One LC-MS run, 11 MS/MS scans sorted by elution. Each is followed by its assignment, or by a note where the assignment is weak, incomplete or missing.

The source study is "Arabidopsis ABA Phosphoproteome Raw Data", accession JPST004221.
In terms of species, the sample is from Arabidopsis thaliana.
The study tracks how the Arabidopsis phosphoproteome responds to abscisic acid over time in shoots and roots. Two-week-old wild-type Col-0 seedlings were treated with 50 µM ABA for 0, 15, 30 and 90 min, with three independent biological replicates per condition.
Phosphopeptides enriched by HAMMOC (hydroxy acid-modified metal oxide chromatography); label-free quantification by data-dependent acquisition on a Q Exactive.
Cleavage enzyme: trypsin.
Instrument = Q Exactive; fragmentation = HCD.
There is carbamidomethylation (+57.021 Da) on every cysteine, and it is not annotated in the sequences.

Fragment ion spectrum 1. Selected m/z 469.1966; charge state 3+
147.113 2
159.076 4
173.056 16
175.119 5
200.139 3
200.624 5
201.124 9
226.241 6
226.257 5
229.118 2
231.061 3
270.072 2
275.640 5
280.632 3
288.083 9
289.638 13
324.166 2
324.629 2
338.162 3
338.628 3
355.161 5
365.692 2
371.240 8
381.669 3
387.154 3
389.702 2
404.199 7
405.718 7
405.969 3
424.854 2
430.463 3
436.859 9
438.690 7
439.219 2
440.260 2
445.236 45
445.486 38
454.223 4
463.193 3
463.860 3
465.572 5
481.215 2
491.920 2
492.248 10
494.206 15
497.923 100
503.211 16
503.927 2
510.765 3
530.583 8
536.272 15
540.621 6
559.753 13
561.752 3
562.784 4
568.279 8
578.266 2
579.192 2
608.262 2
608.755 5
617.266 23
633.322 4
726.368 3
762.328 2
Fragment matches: 173.056 b(2), 175.119 y(1), 270.072 b(3)-H2O, 288.083 b(3), 371.240 y(3), 381.669 y(6)²⁺, 389.702 y(7)-H3PO4²⁺, 438.690 y(7)²⁺, 440.260 y(4)-H3PO4, 454.223 y(8)-H3PO4²⁺, 463.193 precursor-H2O³⁺, 494.206 y(8)-H2O²⁺, 503.211 y(8)²⁺, 510.765 y(9)-H3PO4²⁺, 559.753 y(9)²⁺, 568.279 y(10)-H3PO4²⁺, 608.262 y(10)-H2O²⁺, 608.755 y(10)-NH3²⁺, 617.266 y(10)²⁺, 762.328 y(6)
Best candidate: GDDLENSHS(+79.97)PVR
ID confidence: probable, 85%
Other possibilities: GDDLENS(+79.97)HSPVR (unlikely, 10%)
Positional isomers that this scan does not fully resolve.
Calculated mass: 1404.5671 Da
Error: +0.6 ppm
Stretches of unproven order: G1-D2, S7-S9, P10-V11

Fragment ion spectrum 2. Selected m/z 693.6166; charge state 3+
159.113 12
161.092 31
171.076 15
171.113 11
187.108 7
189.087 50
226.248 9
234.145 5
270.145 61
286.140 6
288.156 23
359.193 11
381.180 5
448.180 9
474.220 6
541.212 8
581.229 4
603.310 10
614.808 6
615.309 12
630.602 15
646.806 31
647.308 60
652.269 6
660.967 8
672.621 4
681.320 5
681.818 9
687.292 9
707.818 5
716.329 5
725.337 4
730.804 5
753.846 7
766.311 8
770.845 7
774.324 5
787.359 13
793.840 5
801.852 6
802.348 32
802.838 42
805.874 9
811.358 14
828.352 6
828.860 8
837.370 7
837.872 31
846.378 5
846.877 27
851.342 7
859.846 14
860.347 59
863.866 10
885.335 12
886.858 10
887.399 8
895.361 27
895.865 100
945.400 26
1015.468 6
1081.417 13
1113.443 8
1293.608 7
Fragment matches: 448.180 b(8)²⁺, 541.212 b(10)²⁺, 581.229 b(5), 603.310 y(6), 652.269 b(6), 766.311 b(7), 787.359 y(8)-H3PO4, 885.335 y(8), 895.361 b(8), 1015.468 y(10)-H3PO4, 1081.417 b(10), 1113.443 y(10)
Best candidate: ANHEEANEADLDS(+79.97)PSGSQK
ID confidence: probable, 85%
Other possibilities: another sequence or form (unlikely, 15%)
Calculated mass: 2077.8226 Da
Error: +2.6 ppm
Stretches of unproven order: A1-E5, D12-S13, P14-K19

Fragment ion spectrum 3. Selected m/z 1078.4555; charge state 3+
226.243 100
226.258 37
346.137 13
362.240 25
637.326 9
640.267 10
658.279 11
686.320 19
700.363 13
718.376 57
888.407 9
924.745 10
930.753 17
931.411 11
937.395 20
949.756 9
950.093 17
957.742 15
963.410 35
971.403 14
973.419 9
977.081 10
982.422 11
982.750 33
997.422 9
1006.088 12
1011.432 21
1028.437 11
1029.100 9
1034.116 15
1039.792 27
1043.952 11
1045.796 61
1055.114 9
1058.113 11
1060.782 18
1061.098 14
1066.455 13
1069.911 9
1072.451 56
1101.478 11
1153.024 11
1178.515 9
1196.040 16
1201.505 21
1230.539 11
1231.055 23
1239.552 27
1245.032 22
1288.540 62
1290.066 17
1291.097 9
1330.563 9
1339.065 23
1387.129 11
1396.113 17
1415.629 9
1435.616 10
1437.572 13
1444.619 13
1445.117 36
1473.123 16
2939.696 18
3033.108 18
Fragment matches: 346.137 b(5), 362.240 y(3), 637.326 y(13)-H3PO4²⁺, 640.267 b(8)-H2O, 658.279 b(8), 686.320 y(13)²⁺, 700.363 y(7)-H2O, 718.376 y(7), 888.407 y(17)-H3PO4²⁺, 937.395 y(17)²⁺, 1011.432 y(29)³⁺, 1043.952 y(19)²⁺, 1045.796 precursor-H3PO4³⁺, 1072.451 precursor-H2O³⁺, 1196.040 y(23)-H3PO4²⁺, 1201.505 y(22)²⁺, 1239.552 y(24)-H3PO4²⁺, 1245.032 y(23)²⁺, 1288.540 y(24)²⁺, 1290.066 y(25)-H3PO4²⁺, 1330.563 y(25)-NH3²⁺, 1339.065 y(25)²⁺, 1435.616 y(27)-H2O²⁺, 1444.619 y(27)²⁺, 1445.117 y(27)²⁺+i, 1473.123 y(28)²⁺
Best candidate: GGSSGPNTSSSNNNVEEEDRVGSSS(+79.97)PGSDSKK
ID confidence: likely, 75%
Other possibilities: GGSSGPNTSSSNNNVEEEDRVGSS(+79.97)SPGSDSKK (unlikely, 5%); GGSSGPNTSSSNNNVEEEDRVGS(+79.97)SSPGSDSKK (unlikely, 5%)
Positional isomers that this scan does not fully resolve.

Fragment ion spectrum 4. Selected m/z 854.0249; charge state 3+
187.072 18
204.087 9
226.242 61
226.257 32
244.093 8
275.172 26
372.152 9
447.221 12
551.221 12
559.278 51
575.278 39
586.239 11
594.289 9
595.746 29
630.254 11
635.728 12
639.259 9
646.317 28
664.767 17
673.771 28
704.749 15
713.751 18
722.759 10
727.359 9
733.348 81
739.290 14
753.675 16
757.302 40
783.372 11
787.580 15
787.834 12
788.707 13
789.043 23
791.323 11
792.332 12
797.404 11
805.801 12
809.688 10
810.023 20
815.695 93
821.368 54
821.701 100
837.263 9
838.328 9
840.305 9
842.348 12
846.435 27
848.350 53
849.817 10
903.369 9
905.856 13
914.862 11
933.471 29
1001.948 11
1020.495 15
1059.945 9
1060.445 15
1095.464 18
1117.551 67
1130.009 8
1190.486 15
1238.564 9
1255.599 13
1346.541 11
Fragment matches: 187.072 b(2), 244.093 b(3), 275.172 y(3), 372.152 b(5), 551.221 b(12)-H2O²⁺, 595.746 b(13)²⁺, 630.254 b(14)-H2O²⁺, 639.259 b(14)²⁺, 673.771 b(15)-H3PO4²⁺, 713.751 b(15)-H2O²⁺, 722.759 b(15)²⁺, 805.801 b(17)-H2O²⁺, 821.368 precursor-H3PO4³⁺, 821.701 precursor-H3PO4³⁺+i, 848.350 precursor-NH3³⁺, 903.369 b(10), 905.856 b(19)-H2O²⁺, 914.862 b(19)²⁺, 1190.486 b(13), 1346.541 b(15)-H3PO4
Best candidate: GEGGAAADHHSEASS(+79.97)PSSLSAGAGNGAK
ID confidence: possible, 50%
Other possibilities: GEGGAAADHHSEAS(+79.97)SPSSLSAGAGNGAK (unlikely, 15%); GEGGAAADHHS(+79.97)EASSPSSLSAGAGNGAK (unlikely, 15%); another sequence or form (unlikely, 20%)
Positional isomers that this scan does not fully resolve.

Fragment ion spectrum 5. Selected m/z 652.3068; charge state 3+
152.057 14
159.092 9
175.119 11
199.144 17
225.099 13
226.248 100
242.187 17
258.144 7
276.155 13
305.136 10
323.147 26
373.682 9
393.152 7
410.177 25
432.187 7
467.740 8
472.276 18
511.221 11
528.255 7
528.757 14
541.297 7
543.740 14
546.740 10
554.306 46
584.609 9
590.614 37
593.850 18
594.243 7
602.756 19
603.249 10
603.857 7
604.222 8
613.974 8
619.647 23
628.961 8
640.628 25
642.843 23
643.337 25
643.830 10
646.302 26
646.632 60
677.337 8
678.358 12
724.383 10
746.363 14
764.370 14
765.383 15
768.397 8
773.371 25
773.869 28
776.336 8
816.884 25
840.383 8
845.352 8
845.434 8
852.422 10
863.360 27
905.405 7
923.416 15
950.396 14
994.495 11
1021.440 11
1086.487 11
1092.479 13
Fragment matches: 225.099 internal HS, 258.144 y(2)-H2O, 276.155 y(2), 305.136 b(3)-H2O, 323.147 b(3), 373.682 b(8)-H2O²⁺, 393.152 b(4)-NH3, 410.177 b(4), 432.187 y(7)²⁺, 467.740 b(10)²⁺, 472.276 y(4), 511.221 y(9)²⁺, 541.297 y(5)-H3PO4, 546.740 y(10)²⁺, 590.614 y(17)³⁺, 619.647 precursor-H3PO4³⁺, 646.302 precursor-H2O³⁺, 646.632 precursor-NH3³⁺, 677.337 b(7), 678.358 y(6)-H3PO4, 724.383 y(15)-H3PO4²⁺, 746.363 b(8)-H2O, 764.370 b(8), 765.383 y(7)-H3PO4, 773.371 y(15)²⁺, 773.869 y(15)²⁺+i, 776.336 y(6), 816.884 y(16)²⁺, 840.383 b(17)²⁺, 845.352 y(7)-H2O, 845.434 b(9)-H2O, 852.422 y(8)-H3PO4, 863.360 y(7), 950.396 y(8), 994.495 y(10)-H3PO4, 1021.440 y(9), 1092.479 y(10)
Best candidate: ANHSPVASVAASSHS(+79.97)PVEK
ID confidence: confident, 99%
Calculated mass: 1953.8946 Da
Error: +2.0 ppm
Stretches of unproven order: A1-N2, P5-A7, H14-S15, P16-V17, E18-K19

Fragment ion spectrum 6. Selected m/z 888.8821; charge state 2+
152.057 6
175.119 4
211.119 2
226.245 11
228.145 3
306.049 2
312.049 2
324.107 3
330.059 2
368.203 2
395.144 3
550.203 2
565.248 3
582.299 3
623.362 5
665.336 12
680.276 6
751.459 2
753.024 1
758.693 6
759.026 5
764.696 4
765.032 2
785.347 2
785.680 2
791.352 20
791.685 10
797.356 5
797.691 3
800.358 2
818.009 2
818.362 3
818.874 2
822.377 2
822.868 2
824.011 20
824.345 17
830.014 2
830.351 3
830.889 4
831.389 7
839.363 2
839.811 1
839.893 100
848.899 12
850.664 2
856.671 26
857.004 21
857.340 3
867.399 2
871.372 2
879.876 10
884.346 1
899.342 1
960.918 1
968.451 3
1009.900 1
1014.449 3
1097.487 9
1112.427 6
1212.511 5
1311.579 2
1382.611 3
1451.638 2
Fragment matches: 175.119 y(1), 211.119 b(2)-NH3, 228.145 b(2), 324.107 internal RS(+79.97), 368.203 b(4)-H3PO4, 395.144 b(3), 565.248 b(5), 582.299 b(6)-H3PO4, 665.336 y(6), 680.276 b(6), 839.893 precursor-H3PO4²⁺, 867.399 y(8), 879.876 precursor-H2O²⁺, 968.451 y(9), 1014.449 b(10)-H3PO4, 1097.487 y(10), 1112.427 b(10), 1212.511 y(11), 1311.579 y(12), 1382.611 y(13), 1451.638 y(14)-H3PO4
Best candidate: ARS(+79.97)AVDETSDSGAFQR
ID confidence: confident, 99%
Calculated mass: 1775.7476 Da
Error: +1.2 ppm
Stretches of unproven order: A1-R2, S9-D10, S11-Q15

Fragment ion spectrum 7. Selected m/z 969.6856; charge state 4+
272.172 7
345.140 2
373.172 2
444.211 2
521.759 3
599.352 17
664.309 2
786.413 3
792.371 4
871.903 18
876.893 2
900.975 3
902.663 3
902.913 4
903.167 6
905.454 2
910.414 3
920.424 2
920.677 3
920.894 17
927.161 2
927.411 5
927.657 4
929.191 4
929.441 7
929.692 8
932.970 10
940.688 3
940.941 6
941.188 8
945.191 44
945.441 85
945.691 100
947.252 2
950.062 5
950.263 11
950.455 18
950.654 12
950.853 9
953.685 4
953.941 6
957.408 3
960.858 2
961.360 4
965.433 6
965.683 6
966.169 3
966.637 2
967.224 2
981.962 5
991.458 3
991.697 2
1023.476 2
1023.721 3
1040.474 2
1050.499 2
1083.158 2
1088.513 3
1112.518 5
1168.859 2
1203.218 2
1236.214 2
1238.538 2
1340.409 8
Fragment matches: 272.172 y(2), 373.172 b(4), 444.211 b(5), 521.759 y(9)²⁺, 664.309 y(6), 792.371 y(7), 876.893 y(16)²⁺, 905.454 y(8), 927.161 y(35)⁴⁺, 927.411 y(35)⁴⁺+i, 927.657 y(35)⁴⁺+2i, 932.970 y(18)-H3PO4²⁺, 945.191 precursor-H3PO4⁴⁺, 945.441 precursor-H3PO4⁴⁺+i, 945.691 precursor-H3PO4⁴⁺+2i, 953.685 precursor-CH4SO⁴⁺, 953.941 precursor-CH4SO⁴⁺+i, 957.408 b(19)²⁺, 965.433 precursor-NH3⁴⁺, 965.683 precursor-NH3⁴⁺+i, 981.962 y(18)²⁺
Best candidate: VASDAADESEHSSEQGQGKPLANSLSS(+79.97)AHLQSM(+15.99)GTPR
ID confidence: unlikely, 35%
Other possibilities: VASDAADESEHSSEQGQGKPLANSLS(+79.97)SAHLQSM(+15.99)GTPR (unlikely, 25%); VASDAADESEHSSEQGQGKPLANS(+79.97)LSSAHLQSM(+15.99)GTPR (unlikely, 25%)
Positional isomers that this scan does not fully resolve.

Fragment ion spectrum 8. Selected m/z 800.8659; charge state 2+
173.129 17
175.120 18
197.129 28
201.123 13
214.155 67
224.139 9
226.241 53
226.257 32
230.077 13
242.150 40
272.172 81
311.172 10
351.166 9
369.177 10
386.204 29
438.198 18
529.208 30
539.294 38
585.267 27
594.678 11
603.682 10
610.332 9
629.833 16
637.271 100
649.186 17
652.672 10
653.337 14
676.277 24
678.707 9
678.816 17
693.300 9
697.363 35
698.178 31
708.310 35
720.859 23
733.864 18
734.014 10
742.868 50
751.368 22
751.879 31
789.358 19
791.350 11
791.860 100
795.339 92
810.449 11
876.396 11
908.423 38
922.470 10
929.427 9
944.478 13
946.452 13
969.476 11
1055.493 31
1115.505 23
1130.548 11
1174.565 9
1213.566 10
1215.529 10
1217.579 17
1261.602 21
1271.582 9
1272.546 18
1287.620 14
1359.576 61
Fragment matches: 173.129 internal LS-CO, 175.120 y(1), 201.123 internal LS, 214.155 a(2), 224.139 b(2)-H2O, 242.150 b(2), 272.172 y(2), 311.172 b(3)-H2O, 369.177 b(4)-NH3, 386.204 b(4), 529.208 b(5)-NH3, 539.294 y(5)-H3PO4, 610.332 y(6)-H3PO4, 637.271 y(5), 676.277 b(6)-NH3, 693.300 b(6), 697.363 y(7)-H3PO4, 708.310 y(6), 751.879 precursor-H3PO4²⁺, 789.358 b(7)-NH3, 791.860 precursor-H2O²⁺, 795.339 y(7), 810.449 y(8)-H3PO4, 876.396 b(8)-NH3, 908.423 y(8), 946.452 b(9)-H2O, 1055.493 y(9), 1174.565 y(11)-H3PO4, 1215.529 y(10), 1261.602 y(12)-H3PO4, 1272.546 y(11), 1359.576 y(12)
Best candidate: QLSGCFLSAPTS(+79.97)PR
ID confidence: probable, 95%
Calculated mass: 1599.7116 Da
Error: +3.5 ppm
Stretches of unproven order: Q1-L2, P10-S12

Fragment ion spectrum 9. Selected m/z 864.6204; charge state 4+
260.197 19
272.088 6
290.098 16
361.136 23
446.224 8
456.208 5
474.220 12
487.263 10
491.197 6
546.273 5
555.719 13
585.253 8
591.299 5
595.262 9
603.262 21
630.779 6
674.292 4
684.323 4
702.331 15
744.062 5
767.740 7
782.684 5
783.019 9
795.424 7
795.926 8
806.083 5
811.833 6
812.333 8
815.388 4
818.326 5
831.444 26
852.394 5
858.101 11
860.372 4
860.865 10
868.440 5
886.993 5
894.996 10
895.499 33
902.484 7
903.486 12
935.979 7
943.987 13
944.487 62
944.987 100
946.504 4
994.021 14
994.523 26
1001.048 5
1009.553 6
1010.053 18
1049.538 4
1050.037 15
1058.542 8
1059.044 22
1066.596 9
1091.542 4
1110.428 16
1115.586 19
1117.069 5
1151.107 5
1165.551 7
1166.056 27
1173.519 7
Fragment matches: 487.263 y(5), 491.197 b(7)²⁺, 546.273 y(11)-H3PO4²⁺, 555.719 b(8)²⁺, 595.262 y(11)²⁺, 630.779 y(12)²⁺, 674.292 y(13)²⁺, 782.684 y(22)³⁺, 783.019 y(22)³⁺+i, 811.833 b(13)²⁺, 812.333 b(13)²⁺+i, 818.326 b(6), 860.372 precursor-NH3⁴⁺, 868.440 y(8), 1091.542 y(11)-H3PO4, 1110.428 b(8), 1173.519 y(22)²⁺
Best candidate: RDHYDMYEPEANTMLQNSAPGS(+79.97)PFHPAGSR
ID confidence: probable, 90%
Calculated mass: 3454.4496 Da
Error: +0.8 ppm
Stretches of unproven order: R1-M6, P9-T13, M14-N17, P20-S22, P23-H25, P26-R30

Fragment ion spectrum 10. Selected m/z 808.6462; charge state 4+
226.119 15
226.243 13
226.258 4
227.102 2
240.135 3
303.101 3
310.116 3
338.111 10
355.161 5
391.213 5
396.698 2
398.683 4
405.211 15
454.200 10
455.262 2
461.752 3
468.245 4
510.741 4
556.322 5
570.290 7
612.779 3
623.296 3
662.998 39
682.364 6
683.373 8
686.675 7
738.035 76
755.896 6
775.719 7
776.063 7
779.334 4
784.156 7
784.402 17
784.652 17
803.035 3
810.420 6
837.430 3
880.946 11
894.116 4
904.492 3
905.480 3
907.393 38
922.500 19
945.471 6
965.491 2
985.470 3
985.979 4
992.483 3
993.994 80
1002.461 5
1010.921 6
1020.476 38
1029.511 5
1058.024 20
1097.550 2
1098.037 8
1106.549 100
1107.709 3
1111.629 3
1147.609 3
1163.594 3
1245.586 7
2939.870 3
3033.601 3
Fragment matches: 226.119 internal PGA, 227.102 internal PE, 240.135 b(3)-H3PO4, 310.116 a(3), 338.111 b(3), 355.161 internal PEQ, 405.211 b(8)-H3PO4²⁺, 454.200 b(8)²⁺, 455.262 b(5)-H3PO4, 461.752 b(9)-H3PO4²⁺, 468.245 internal PEQI, 510.741 b(9)²⁺, 556.322 y(9)²⁺, 623.296 b(12)²⁺, 662.998 y(16)³⁺, 682.364 y(11)²⁺, 686.675 y(17)³⁺, 738.035 y(19)³⁺, 755.896 y(12)²⁺, 779.334 b(7), 784.156 precursor-H3PO4⁴⁺, 784.402 precursor-H3PO4⁴⁺+i, 784.652 precursor-H3PO4⁴⁺+2i, 837.430 y(13)²⁺, 880.946 y(14)²⁺, 907.393 b(8), 922.500 b(9)-H3PO4, 945.471 y(15)²⁺, 965.491 y(25)³⁺, 992.483 a(9), 993.994 y(16)²⁺, 1002.461 b(9)-H2O, 1020.476 b(9), 1029.511 y(17)²⁺, 1058.024 y(18)²⁺, 1097.550 y(19)-H2O²⁺, 1098.037 y(19)-NH3²⁺, 1106.549 y(19)²⁺, 1111.629 y(9), 1147.609 b(12)-H3PO4, 1245.586 b(12)
Best candidate: S(+79.97)GISKPEQIPGAPESYFHDRPIITQNNR
ID confidence: probable, 85%
Other possibilities: SGIS(+79.97)KPEQIPGAPESYFHDRPIITQNNR (unlikely, 15%)
Positional isomers that this scan does not fully resolve.
Calculated mass: 3230.5510 Da
Error: +1.5 ppm
Stretches of unproven order: S1-I3, S4-E7, H18-D19, R20-R28

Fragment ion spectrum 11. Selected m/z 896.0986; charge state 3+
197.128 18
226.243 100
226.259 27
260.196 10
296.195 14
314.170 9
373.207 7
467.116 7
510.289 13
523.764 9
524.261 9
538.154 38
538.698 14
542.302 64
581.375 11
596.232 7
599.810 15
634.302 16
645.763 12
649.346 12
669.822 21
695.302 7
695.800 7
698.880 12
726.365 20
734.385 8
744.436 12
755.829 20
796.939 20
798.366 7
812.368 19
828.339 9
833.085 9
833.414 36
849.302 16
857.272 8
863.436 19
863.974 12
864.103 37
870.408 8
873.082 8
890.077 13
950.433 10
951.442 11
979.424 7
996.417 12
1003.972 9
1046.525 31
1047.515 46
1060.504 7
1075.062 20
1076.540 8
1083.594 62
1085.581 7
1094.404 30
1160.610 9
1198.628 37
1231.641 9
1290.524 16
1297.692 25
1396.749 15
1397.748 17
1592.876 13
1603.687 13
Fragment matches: 197.128 internal PV, 260.196 y(2), 296.195 internal PVV, 314.170 internal VVD, 467.116 internal PS(+79.97)SD, 510.289 internal PVVVD, 538.154 b(5), 542.302 y(9)²⁺, 581.375 y(5), 599.810 y(10)²⁺, 649.346 y(11)²⁺, 698.880 y(12)²⁺, 744.436 y(6), 796.939 y(14)²⁺, 849.302 b(8), 863.436 precursor-H3PO4³⁺, 996.417 b(11)-H3PO4, 1075.062 y(20)²⁺, 1083.594 y(9), 1094.404 b(11), 1198.628 y(10), 1290.524 b(13), 1297.692 y(11), 1396.749 y(12), 1397.748 y(12)+i, 1592.876 y(14), 1603.687 b(16)
Best candidate: APS(+79.97)SDPVDSSAPVVVDPNQYHAILK
ID confidence: possible, 55%
Other possibilities: APSS(+79.97)DPVDSSAPVVVDPNQYHAILK (unlikely, 30%)
Positional isomers that this scan does not fully resolve.